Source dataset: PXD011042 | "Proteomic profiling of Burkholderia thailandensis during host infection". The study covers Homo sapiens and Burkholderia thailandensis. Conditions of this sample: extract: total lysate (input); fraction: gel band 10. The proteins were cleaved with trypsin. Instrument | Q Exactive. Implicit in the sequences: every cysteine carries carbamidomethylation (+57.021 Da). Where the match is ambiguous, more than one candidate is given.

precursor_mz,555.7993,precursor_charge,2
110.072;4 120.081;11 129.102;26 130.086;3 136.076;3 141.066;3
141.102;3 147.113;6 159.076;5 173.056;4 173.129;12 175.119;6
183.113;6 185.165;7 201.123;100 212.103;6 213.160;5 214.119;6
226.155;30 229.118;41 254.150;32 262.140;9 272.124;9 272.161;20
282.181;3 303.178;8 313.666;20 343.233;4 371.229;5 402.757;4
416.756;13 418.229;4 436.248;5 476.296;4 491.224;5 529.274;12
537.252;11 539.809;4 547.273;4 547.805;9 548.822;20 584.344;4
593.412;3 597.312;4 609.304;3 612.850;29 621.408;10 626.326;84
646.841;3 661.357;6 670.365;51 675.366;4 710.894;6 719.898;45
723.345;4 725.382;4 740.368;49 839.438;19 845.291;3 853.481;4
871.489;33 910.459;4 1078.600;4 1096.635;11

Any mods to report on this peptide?
None.

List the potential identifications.
ASIVNPPEGAR (confidence 99%)

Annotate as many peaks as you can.
m/z 141.066: b2-H2O
m/z 159.076: b2
m/z 175.119: y1
m/z 254.150: b3-H2O
m/z 272.161: b3
m/z 303.178: y3
m/z 313.666: y6^2
m/z 343.233: a4
m/z 371.229: b4
m/z 529.274: y5
m/z 609.304: y6-NH3
m/z 626.326: y6
m/z 723.345: y7-NH3
m/z 740.368: y7
m/z 839.438: y8

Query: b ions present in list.
b2, b3 and b4.

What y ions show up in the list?
y1, y3, y5, y6, y7 and y8.

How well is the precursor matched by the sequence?
Calc. m/z 555.7987, error +1.0 ppm.

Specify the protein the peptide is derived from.
Fumarate hydratase class I (C7S16_5168, A0AAW9CWF4, Burkholderia thailandensis), residues 116 to 126.